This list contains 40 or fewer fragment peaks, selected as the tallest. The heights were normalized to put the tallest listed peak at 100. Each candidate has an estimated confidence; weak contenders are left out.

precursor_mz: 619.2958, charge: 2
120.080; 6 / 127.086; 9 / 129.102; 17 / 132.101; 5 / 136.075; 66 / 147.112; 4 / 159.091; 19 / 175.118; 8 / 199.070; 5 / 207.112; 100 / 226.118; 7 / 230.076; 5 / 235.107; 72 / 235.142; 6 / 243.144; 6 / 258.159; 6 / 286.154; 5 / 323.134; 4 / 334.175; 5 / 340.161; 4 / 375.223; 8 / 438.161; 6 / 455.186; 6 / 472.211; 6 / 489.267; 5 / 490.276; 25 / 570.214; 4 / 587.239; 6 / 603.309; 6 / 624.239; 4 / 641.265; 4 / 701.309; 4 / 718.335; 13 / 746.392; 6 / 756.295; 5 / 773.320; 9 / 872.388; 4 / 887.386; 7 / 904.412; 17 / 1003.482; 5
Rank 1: AYVWDNNKDL
How sure: very high, 99%
Other possibilities: none in contention
Mods: none | Elemental formula: C56H80N14O18 | Theoretical neutral mass: 1236.5775 Da | Error: -0.4 ppm | Matched intensity: 71% | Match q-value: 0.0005 | Peptide ends: one end was not made by the enzyme | Residues whose order the peaks leave open: A1-Y2, K8-D9
Peak annotations: {"132.101": "y1", "136.075": "imm. Y", "159.091": "imm. W", "207.112": "a2", "230.076": "int. DN", "235.107": "b2", "243.144": "int. NK", "258.159": "int. VW-CO", "286.154": "int. VW", "334.175": "b3", "375.223": "y3", "472.211": "int. DNNK", "489.267": "y4", "603.309": "y5", "701.309": "y6-NH3", "718.335": "y6", "887.386": "y7-NH3", "904.412": "y7", "1003.482": "y8"}

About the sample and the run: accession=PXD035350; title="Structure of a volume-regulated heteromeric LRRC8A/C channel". The study covers Homo sapiens and Mus musculus. Digestion was done with trypsin. Mass spectrometer used: Orbitrap Exploris 480.